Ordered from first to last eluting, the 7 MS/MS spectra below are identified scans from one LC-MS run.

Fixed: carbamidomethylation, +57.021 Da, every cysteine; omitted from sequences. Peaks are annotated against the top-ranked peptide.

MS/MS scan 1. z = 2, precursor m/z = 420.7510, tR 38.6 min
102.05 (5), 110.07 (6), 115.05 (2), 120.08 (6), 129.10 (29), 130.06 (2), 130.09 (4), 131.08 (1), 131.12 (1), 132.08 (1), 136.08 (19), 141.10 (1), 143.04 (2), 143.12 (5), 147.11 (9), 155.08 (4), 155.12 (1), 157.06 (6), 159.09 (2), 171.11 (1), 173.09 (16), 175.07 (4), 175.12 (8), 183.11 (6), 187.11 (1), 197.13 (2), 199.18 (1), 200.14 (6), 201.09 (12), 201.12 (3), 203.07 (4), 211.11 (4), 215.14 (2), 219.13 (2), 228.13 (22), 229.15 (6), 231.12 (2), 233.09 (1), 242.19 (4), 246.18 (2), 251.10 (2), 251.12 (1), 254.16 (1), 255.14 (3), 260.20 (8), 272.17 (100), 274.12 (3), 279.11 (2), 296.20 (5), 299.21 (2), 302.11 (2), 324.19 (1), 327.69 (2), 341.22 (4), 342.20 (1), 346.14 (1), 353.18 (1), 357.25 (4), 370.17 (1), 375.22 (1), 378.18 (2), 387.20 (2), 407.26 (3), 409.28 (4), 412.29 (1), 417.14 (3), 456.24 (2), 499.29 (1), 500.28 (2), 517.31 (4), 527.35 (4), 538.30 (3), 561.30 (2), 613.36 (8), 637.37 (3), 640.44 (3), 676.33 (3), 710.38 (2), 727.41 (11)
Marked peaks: 175.12 y1 +R, 272.17 y2 +P, 387.20 y3 +D, 500.28 y4 +L, 613.36 y5 +L, 727.41 y6 +N, 228.13 b2 +IN, 341.22 b3 +L, 254.16 y2-H2O, 255.14 y2-NH3, 370.17 y3-NH3, 710.38 y6-NH3, 211.11 b2-NH3, 324.19 b3-NH3, 200.14 a2, 342.20 int. LLD, 456.24 int. NLLD
Best hit: INLLDPR (0.99)
Protein match: Splicing factor 3A subunit 1 (LOC116294800, A0A6P8HPL6)
Neutral mass: 839.487 Da
Order taken from the database: none

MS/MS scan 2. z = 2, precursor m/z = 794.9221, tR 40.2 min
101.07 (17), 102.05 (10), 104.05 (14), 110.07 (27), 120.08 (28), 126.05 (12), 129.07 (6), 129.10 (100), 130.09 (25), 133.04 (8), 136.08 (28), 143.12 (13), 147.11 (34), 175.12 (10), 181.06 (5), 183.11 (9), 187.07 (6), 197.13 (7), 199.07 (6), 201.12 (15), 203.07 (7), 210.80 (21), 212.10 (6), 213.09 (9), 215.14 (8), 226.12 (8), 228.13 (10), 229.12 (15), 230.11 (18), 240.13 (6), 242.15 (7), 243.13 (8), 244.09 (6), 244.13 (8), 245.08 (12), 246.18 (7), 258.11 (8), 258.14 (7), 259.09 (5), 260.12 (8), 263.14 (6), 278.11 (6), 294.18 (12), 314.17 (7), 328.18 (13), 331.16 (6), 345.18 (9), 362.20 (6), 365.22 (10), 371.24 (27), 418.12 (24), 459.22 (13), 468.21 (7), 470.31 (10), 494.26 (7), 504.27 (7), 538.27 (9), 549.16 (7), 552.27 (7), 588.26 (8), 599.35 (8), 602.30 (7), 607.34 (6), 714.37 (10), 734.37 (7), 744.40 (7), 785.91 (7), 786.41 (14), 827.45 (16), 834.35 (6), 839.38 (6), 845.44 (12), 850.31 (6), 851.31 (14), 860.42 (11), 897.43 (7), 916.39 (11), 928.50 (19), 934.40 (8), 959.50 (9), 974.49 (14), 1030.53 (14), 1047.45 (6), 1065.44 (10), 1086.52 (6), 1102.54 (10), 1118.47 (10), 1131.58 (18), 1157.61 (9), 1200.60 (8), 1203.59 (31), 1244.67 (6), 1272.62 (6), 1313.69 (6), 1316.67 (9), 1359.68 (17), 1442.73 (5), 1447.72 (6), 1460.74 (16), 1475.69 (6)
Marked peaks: 147.11 y1 +K, 504.27 y4 +DLE, 860.42 y7 +NEL, 959.50 y8 +V, 1030.53 y9 +A, 1131.58 y10 +T, 1244.67 y11 +L, 1359.68 y12 +D, 1460.74 y13 +T, 345.18 b3 +KTD, 365.22 b7^2, 1200.60 b11, 1313.69 b12 +L, 1442.73 b13 +E, 129.10 y1-H2O, 130.09 y1-NH3, 258.14 y2-H2O, 599.35 y5-H2O, 785.91 p-H2O^2, 786.41 p-NH3^2, 102.05 imm(E)
Best hit: KTDLTAVNELDLEK (0.99)
Protein match: Tropomodulin-1-like (LOC116299878, A0A6P8IEN3)
Neutral mass: 1587.830 Da
Order taken from the database: N8-L10
Probably mixed in: IDSDTQTLDEVPVR/2 at m/z 794.39, with 175.12 y1, 229.12 b2, 371.24 y3, 470.31 y4, 714.37 y6, 827.45 y7, 928.50 y8, 1157.61 y10

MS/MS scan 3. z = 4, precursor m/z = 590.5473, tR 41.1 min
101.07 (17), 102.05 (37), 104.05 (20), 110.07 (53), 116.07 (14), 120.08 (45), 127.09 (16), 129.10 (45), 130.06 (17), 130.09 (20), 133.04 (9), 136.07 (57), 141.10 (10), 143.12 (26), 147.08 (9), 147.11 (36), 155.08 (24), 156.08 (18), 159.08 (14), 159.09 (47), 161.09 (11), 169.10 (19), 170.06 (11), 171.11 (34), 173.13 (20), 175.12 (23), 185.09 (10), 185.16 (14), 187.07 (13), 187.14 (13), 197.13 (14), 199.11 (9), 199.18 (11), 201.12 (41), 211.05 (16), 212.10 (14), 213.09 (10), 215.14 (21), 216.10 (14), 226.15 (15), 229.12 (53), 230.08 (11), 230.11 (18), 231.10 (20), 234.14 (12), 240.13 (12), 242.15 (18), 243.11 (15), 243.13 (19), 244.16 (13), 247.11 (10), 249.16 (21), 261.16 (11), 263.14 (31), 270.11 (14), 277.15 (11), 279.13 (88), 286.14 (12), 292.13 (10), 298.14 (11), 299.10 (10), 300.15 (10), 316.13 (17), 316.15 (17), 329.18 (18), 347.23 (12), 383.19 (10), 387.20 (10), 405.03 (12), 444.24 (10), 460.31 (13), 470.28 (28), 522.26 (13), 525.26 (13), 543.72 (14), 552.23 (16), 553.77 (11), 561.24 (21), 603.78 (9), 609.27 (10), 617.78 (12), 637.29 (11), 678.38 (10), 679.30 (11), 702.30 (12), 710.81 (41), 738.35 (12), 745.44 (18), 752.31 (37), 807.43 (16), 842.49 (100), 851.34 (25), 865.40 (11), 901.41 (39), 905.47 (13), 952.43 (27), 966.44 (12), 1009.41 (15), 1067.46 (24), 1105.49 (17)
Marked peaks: 147.11 y1 +K, 347.23 y3 +TV, 460.31 y4 +L, 745.44 y7 +GDI, 842.49 y8 +P, 470.28 y9^2 +P, 316.13 b2 +WE, 561.24 b10^2, 617.78 b11^2 +L, 710.81 b13^2 +EG, 738.35 b21^3, 129.10 y1-H2O, 130.09 y1-NH3, 552.23 b10-H2O^2, 702.30 b13-NH3^2, 270.11 int. PGD, 286.14 int. GDI, 300.15 int. LEG, 383.19 int. PGDI, 102.05 imm(E), 110.07 imm(H), 159.09 imm(W)
Best hit: WESNTGHHTALEGPPGDILTVK (0.90)
Protein match: Chitinase-3-like protein 1 (LOC116288313, A0A6P8H3L0)
Neutral mass: 2358.160 Da
Order taken from the database: W1-E2, S3-A10, E12-G13, G16-I18, T20-V21

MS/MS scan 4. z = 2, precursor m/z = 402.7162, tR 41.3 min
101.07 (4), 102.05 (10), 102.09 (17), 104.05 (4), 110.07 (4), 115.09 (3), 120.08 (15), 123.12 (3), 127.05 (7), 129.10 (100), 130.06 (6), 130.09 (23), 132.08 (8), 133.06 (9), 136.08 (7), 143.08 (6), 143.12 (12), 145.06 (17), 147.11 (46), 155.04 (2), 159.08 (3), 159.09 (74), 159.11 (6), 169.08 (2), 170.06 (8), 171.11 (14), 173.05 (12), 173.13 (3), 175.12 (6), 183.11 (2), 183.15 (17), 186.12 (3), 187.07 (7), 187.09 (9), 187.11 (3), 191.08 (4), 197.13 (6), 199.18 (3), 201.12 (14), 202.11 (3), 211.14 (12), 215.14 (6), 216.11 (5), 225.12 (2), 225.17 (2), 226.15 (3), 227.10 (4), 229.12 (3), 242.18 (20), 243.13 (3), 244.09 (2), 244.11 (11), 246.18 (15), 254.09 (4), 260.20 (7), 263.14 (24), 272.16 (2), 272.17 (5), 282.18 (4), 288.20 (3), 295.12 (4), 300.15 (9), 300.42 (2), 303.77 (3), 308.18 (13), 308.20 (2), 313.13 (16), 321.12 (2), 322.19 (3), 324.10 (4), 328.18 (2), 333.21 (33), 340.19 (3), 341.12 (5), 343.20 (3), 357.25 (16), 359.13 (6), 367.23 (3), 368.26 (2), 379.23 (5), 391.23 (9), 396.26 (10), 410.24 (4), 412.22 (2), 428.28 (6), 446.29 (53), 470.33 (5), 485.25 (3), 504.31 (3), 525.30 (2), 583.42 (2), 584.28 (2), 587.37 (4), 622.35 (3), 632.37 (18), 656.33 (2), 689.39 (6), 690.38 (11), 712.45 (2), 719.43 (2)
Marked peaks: 147.11 y1 +K, 246.18 y2 +V, 333.21 y3 +S, 446.29 y4 +L, 632.37 y5 +W, 689.39 y6 +G, 173.05 b2 +DG, 359.13 b3 +W, 129.10 y1-H2O, 130.09 y1-NH3, 428.28 y4-H2O, 215.14 y4-NH3^2, 308.18 y5-NH3^2, 155.04 b2-H2O, 341.12 b3-H2O, 145.06 a2, 159.09 imm(W)
Best hit: DGWLSVK (0.98)
Protein match: glutathione transferase (LOC116306842, A0A6P8IZ88)
Neutral mass: 803.418 Da
Order taken from the database: none

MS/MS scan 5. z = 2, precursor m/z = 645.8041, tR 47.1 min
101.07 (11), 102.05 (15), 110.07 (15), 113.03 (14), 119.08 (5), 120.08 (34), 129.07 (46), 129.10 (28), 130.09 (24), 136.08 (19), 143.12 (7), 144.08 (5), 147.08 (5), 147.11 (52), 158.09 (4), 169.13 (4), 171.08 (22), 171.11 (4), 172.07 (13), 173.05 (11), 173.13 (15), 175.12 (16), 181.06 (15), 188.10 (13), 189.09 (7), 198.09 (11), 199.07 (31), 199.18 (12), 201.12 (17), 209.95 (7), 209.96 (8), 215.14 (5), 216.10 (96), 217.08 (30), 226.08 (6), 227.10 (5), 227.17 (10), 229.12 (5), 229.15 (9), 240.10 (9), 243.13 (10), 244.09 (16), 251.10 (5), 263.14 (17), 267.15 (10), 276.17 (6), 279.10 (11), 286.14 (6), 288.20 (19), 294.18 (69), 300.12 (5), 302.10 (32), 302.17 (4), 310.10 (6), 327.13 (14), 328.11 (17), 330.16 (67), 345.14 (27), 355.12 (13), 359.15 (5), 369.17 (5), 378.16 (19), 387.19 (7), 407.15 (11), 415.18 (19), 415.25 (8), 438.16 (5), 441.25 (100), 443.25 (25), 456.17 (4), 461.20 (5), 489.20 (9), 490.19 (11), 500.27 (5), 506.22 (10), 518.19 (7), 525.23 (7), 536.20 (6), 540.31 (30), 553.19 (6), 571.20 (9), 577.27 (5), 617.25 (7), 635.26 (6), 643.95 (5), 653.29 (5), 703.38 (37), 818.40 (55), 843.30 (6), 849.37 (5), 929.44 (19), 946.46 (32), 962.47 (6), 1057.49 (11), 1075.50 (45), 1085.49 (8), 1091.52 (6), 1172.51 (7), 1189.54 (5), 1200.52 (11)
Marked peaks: 147.11 y1 +K, 294.18 y2 +F, 441.25 y3 +F, 540.31 y4 +V, 703.38 y5 +Y, 818.40 y6 +D, 946.46 y7 +Q, 1075.50 y8 +E, 1189.54 y9 +N, 216.10 b2 +TN, 345.14 b3 +E, 129.10 y1-H2O, 130.09 y1-NH3, 276.17 y2-H2O, 929.44 y7-NH3, 1057.49 y8-H2O, 1172.51 y9-NH3, 198.09 b2-H2O, 199.07 b2-NH3, 327.13 b3-H2O, 328.11 b3-NH3, 456.17 b4-NH3, 571.20 b5-NH3, 188.10 a2, 226.08 int. NE-H2O, 244.09 int. NE, 251.10 int. DY-CO, 263.14 int. YV, 279.10 int. DY, 378.16 int. DYV, 407.15 int. QDY, 506.22 int. QDYV, 525.23 int. DYVF, 536.20 int. EQDY, 101.07 imm(Q), 102.05 imm(E), 120.08 imm(F), 136.08 imm(Y)
Best hit: TNEQDYVFFK (0.99)
Protein match: Metalloendopeptidase (LOC116301401, A0A6P8IHZ4)
Neutral mass: 1289.594 Da
Order taken from the database: none

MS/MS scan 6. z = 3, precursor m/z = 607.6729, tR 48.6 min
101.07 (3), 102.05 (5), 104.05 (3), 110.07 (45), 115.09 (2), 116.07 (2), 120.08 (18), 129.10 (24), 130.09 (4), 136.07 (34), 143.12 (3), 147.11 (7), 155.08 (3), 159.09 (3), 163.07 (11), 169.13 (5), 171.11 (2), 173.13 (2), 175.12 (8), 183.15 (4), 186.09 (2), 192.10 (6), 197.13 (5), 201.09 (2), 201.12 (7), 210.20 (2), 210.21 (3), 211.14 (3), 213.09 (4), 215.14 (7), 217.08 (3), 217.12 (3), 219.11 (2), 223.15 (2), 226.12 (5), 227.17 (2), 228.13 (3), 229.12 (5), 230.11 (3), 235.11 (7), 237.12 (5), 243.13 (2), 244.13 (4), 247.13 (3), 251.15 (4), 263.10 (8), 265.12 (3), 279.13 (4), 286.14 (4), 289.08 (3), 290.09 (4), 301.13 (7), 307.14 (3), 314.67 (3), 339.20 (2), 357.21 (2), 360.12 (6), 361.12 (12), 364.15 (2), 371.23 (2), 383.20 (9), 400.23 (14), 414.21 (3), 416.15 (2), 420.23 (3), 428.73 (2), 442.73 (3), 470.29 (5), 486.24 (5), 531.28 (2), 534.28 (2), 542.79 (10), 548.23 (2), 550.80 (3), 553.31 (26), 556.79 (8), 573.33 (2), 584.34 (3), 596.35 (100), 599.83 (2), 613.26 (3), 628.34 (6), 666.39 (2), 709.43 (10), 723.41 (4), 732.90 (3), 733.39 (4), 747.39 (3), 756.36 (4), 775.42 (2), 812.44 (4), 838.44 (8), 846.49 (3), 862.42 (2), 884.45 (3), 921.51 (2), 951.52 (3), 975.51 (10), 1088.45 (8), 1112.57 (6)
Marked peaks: 175.12 y1 +R, 400.23 y4 +PGA, 596.35 y6 +PV, 709.43 y7 +I, 846.49 y8 +H, 732.90 y13^2, 229.12 b2 +LD, 357.21 b3 +K, 470.29 b4 +L, 584.34 b5 +N, 812.44 b7 +ID, 975.51 b8 +Y, 1112.57 b9 +H, 556.79 b9^2, 383.20 y4-NH3, 339.20 b3-H2O, 201.12 a2, 155.08 int. PG, 169.13 int. PV-CO, 183.15 int. IP-CO, 197.13 int. PV, 211.14 int. IP, 223.15 int. HI-CO, 226.12 int. PGA, 228.13 int. LN, 244.13 int. DK, 251.15 int. HI, 301.13 int. YH, 414.21 int. YHI, 416.15 int. DYH, 110.07 imm(H), 136.07 imm(Y), 733.39 y13^2 13C
Best hit: LDKLNIDYHIPVPGAR (0.99)
Protein match: beta-N-acetylhexosaminidase (LOC116300351, A0A6P8IF06)
Neutral mass: 1819.997 Da
Order taken from the database: L1-D2, I6-D7, P11-V12, P13-A15

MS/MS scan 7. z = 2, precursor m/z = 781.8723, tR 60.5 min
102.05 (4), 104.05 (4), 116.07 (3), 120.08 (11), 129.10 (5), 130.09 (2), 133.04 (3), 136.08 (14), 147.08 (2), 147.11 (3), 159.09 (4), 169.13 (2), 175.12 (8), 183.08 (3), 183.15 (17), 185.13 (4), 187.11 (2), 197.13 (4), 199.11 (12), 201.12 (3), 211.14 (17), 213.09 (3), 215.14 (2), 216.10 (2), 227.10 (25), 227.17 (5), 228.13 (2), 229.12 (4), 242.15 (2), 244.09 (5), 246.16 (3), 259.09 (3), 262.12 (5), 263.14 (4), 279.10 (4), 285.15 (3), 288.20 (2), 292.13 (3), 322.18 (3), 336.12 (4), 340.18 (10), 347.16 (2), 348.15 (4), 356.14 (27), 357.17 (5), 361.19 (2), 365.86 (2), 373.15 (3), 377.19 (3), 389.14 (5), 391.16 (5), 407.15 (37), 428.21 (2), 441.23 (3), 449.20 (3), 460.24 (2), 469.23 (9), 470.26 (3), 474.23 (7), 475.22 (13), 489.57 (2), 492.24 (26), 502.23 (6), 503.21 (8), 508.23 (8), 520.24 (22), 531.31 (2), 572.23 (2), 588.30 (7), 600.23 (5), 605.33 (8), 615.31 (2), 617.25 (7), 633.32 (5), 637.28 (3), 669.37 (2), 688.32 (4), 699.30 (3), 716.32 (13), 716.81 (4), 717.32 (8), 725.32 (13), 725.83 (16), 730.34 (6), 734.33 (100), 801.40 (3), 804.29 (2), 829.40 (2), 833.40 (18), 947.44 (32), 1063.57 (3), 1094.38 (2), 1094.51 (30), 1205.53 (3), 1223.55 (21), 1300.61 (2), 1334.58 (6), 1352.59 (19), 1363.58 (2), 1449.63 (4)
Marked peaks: 175.12 y1 +R, 246.16 y2 +A, 377.19 y3 +M, 508.23 y4 +M, 637.28 y5 +E, 734.33 y6 +P, 833.40 y7 +V, 947.44 y8 +N, 1094.51 y9 +F, 1223.55 y10 +E, 1352.59 y11 +E, 1449.63 y12 +P, 725.32 y12^2, 211.14 b2 +LP, 340.18 b3 +E, 469.23 b4 +E, 730.34 b6 +FN, 829.40 b7 +V, 716.32 y6-H2O, 1205.53 y10-H2O, 1334.58 y11-H2O, 716.81 y12-NH3^2, 322.18 b3-H2O, 183.15 a2, 441.23 a4, 801.40 a7, 169.13 int. VP-CO, 197.13 int. VP, 199.11 int. PE-CO, 227.10 int. PE, 259.09 int. EE, 262.12 int. FN, 356.14 int. PEE, 361.19 int. FNV, 373.15 int. EFN-H2O, 391.16 int. EFN, 503.21 int. PEEF, 617.25 int. PEEFN, 102.05 imm(E), 104.05 imm(M), 120.08 imm(F), 725.83 y12^2 13C
Best hit: LPEEFNVPEMMAR (0.99)
Protein match: LOW QUALITY PROTEIN: dynein beta chain, ciliary-like (LOC116291215, A0A6P8HER0)
Neutral mass: 1561.730 Da
Order taken from the database: none

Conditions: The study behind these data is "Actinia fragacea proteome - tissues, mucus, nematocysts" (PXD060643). The origin of the sample is Actinia fragacea. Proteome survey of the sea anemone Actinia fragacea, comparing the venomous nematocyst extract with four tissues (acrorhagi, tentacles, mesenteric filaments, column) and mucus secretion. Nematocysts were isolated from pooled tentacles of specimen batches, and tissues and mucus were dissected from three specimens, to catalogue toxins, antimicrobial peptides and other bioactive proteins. Recorded for this sample: extract: SDT buffer protein extract, trypsin digest. Enzyme used for proteolysis: trypsin. MS instrument: Q Exactive HF.